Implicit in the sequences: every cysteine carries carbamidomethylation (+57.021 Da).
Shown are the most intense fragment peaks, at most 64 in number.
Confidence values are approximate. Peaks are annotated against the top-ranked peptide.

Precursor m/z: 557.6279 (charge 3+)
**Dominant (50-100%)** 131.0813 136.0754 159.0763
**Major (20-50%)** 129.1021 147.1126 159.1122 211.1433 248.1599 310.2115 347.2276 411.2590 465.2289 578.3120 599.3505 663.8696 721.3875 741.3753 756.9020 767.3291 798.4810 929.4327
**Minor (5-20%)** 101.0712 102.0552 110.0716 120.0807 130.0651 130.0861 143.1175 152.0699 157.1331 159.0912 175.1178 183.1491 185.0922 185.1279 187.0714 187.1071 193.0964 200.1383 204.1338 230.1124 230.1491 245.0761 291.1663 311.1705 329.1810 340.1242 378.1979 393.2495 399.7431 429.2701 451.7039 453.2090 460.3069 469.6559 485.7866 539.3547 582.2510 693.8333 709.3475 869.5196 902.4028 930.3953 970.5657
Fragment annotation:
m/z 147.1126: y1 +K
m/z 798.4810: y7
m/z 399.7431: y7²⁺
m/z 869.5196: y8 +A
m/z 970.5657: y9 +T
m/z 485.7866: y9²⁺
m/z 599.3505: y12²⁺ +GGL
m/z 663.8696: y13²⁺ +E
m/z 721.3875: y14²⁺ +D
m/z 756.9020: y15²⁺ +A
m/z 159.0763: b2 +SA
m/z 230.1124: b3 +A
m/z 129.1021: y1-H2O
m/z 130.0861: y1-NH3
m/z 131.0813: a2
m/z 329.1810: GGLT internal
m/z 102.0552: Imm-E
Peptide call: SAADEGGLTAPSRPTLK, probability 0.95
Mods: none
Formula: C70H119N21O26
Explained intensity: 35%
Cleavages seen: 8 of 16
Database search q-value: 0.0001
Precursor neutral mass: 1669.862 Da
Residues whose order the peaks leave open: S1-A2, G6-L8, P11-L16
Probably co-isolated: DSHIEQGYYLSSSGK (3+), giving y2 204.1338, y3 291.1663, b3 340.1242, y4 378.1979, b4 453.2090, y5 465.2289, y6 578.3120, b5 582.2510, y7 741.3753, b7 767.3291, b8 930.3953

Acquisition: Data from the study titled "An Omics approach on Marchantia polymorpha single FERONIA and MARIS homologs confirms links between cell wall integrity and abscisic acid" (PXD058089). Sample species: Marchantia polymorpha. Conditions of this sample: run type: fraction series; material: thallus with rhizoids; pooled conditions: Tak-1, Tak-2, Mpfer-1, Mpmri-1; extract: strong cation exchange fractionation; fraction: SCX fraction 7. The peptides come from proteins digested with trypsin. The spectra come from Q Exactive Plus, and fragmentation was by HCD.